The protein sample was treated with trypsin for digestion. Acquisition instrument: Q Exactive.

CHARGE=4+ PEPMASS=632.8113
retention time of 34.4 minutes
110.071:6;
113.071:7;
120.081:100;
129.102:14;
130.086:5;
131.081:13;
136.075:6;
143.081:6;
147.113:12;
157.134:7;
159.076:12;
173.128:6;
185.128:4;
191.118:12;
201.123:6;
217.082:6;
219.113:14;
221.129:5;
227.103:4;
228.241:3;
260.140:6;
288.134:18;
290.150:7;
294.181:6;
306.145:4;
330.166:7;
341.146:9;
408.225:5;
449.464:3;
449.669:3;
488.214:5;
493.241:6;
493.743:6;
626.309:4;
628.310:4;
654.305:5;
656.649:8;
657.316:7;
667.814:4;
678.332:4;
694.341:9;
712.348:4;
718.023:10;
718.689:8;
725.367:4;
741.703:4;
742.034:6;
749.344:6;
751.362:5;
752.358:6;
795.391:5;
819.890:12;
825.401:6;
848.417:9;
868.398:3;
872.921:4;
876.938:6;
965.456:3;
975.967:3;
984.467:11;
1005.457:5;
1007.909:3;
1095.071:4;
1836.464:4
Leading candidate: GTFAALSELHC[+57.0215]DKLHVDPENFK - 99%
Modifications: carbamidomethylation on C11 | Molecular formula: C112H170N30O35S | Error: -0.2 ppm | Species: Bos taurus
Fragment annotation:
110.071:6 = immonium H;
113.071:7 = none;
120.081:100 = immonium F;
129.102:14 = y1-H2O;
130.086:5 = y1-NH3;
131.081:13 = a2;
136.075:6 = none;
143.081:6 = int AA;
147.113:12 = y1;
157.134:7 = int AL-CO;
159.076:12 = b2;
173.128:6 = int LS-CO;
185.128:4 = int AL;
191.118:12 = int FA-CO;
201.123:6 = int LS;
217.082:6 = int SE;
219.113:14 = int FA;
221.129:5 = none;
227.103:4 = int PE;
228.241:3 = none;
260.140:6 = none;
288.134:18 = b3-H2O;
290.150:7 = int FAA;
294.181:6 = y2;
306.145:4 = b3;
330.166:7 = int LSE;
341.146:9 = int PEN;
408.225:5 = y3;
449.464:3 = none;
449.669:3 = none;
488.214:5 = int PENF;
493.241:6 = y8^2+;
493.743:6 = y8^2+ 13C;
626.309:4 = none;
628.310:4 = precursor-H2O^4+;
654.305:5 = none;
656.649:8 = y16^3+;
657.316:7 = none;
667.814:4 = none;
678.332:4 = none;
694.341:9 = y17^3+;
712.348:4 = none;
718.023:10 = y18^3+;
718.689:8 = none;
725.367:4 = none;
741.703:4 = y19^3+;
742.034:6 = y19^3+ 13C;
749.344:6 = y6;
751.362:5 = y12^2+;
752.358:6 = none;
795.391:5 = none;
819.890:12 = y13^2+;
825.401:6 = none;
848.417:9 = y7;
868.398:3 = none;
872.921:4 = none;
876.938:6 = none;
965.456:3 = none;
975.967:3 = none;
984.467:11 = y16^2+;
1005.457:5 = none;
1007.909:3 = none;
1095.071:4 = none;
1836.464:4 = none